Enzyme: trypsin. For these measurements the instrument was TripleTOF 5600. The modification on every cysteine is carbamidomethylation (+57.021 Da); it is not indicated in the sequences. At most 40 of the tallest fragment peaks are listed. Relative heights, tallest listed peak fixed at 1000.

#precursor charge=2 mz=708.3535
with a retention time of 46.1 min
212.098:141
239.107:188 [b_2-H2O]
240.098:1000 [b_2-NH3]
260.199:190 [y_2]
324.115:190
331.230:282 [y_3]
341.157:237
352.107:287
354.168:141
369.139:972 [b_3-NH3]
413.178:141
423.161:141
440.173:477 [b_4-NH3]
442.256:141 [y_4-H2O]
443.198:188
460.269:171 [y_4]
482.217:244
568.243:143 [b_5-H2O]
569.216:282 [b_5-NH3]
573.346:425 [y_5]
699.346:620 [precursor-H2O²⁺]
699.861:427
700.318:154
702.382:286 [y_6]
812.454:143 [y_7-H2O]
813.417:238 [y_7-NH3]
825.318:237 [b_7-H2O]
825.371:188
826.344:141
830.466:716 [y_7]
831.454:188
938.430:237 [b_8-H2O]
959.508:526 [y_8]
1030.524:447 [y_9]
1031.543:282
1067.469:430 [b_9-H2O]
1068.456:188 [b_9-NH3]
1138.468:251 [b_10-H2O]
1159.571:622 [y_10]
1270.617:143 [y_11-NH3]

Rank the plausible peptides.
1. QQEAEQELEALK (prob. 99%)

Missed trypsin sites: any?
Count: 0.